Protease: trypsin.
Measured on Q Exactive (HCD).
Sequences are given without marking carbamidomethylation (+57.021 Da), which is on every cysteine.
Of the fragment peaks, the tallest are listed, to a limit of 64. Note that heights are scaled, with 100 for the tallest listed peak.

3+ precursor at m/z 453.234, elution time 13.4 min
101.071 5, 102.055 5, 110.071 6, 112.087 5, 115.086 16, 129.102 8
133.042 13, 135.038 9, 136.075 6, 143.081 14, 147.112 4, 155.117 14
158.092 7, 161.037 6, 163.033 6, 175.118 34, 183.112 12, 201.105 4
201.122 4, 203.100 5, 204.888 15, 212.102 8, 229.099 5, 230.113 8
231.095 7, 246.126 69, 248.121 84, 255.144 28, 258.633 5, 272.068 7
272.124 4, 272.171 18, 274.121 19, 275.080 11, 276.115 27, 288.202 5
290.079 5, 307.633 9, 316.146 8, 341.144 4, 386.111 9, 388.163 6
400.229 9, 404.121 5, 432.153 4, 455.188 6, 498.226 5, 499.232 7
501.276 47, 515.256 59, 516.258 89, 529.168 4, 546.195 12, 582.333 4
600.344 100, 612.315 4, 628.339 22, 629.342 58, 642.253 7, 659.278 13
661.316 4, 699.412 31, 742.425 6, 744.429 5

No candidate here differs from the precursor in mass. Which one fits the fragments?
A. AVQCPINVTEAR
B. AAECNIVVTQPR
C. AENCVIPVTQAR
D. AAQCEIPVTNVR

Option B. Compare the matched b and y ions: 1 for A, 11 for B, 1 for C and 2 for D.

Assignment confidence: 99%
Annotation: imm Q (101.07) | imm E (102.06) | imm R-NH3 (112.09) | a2 (115.09) | imm C(cam) (133.04) | b2 (143.08) | y1-NH3 (158.09) | y1 (175.12) | y2-NH3 (255.14) | b3 (272.12) | y2 (272.17) | int. ECN-H2O (386.11) | int. CNI (388.16) | y3 (400.23) | int. ECN (404.12) | b4 (432.15) | y4 (501.28) | b5-NH3 (529.17) | b5 (546.20) | y5-H2O (582.33) | y5 (600.34) | b6-NH3 (642.25) | b6 (659.28) | y6 (699.41)